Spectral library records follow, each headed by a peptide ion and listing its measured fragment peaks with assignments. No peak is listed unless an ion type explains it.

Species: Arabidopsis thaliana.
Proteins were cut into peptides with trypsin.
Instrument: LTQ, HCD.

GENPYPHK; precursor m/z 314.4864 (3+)
- 102.055 ... 20 [imm E]
- 110.071 ... 38 [imm H]
- 129.102 ... 76 [y1-H2O]
- 130.086 ... 47 [y1-NH3]
- 136.075 ... 73 [imm Y]
- 147.112 ... 100 [y1]
- 159.076 ... 35 [a2]
- 187.070 ... 19 [b2]
- 284.170 ... 14 [y2]
- 321.173 ... 15 [y5²⁺]
- 381.224 ... 33 [y3]
Estimated probability: 0.99